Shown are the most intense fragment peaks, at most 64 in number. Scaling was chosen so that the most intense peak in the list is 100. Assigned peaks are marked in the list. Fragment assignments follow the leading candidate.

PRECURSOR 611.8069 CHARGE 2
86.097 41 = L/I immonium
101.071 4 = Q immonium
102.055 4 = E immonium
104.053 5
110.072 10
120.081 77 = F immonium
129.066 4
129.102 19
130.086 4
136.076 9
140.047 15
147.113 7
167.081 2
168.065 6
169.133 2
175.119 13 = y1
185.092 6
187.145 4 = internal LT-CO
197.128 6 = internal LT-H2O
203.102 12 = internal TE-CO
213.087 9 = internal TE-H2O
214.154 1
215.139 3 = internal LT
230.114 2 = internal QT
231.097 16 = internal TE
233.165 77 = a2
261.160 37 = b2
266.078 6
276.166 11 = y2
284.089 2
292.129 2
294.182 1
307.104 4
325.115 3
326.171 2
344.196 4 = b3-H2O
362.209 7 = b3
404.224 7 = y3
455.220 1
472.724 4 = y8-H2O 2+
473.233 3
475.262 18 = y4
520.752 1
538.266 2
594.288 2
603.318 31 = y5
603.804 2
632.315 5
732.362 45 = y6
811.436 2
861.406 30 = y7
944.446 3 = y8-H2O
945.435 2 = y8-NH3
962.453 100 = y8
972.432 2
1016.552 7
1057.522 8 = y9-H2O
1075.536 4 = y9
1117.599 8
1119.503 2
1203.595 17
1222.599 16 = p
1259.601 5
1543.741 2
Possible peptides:
#1 FLTEEQAQTR (confidence 0.99)
Elemental formula: C52H83N15O19; Calculated monoisotopic mass: 1221.5990 Da; Error: +0.2 ppm; Cleavages seen: 9 of 9; Source protein: PX domain-containing protein (NEMVEDRAFT_v1g247042, A7SS20); Protein positions: 188-197; Taxon: Nematostella vectensis; Order not shown by the fragments: none

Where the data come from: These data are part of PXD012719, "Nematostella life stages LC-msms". Species of origin: Nematostella vectensis. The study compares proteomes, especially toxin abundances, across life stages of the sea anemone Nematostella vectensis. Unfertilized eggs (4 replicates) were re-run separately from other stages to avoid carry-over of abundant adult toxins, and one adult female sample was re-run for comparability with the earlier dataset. Digested with trypsin. Measurements were performed with Q Exactive as the instrument. Note that fragments of known charge are reported as if singly charged.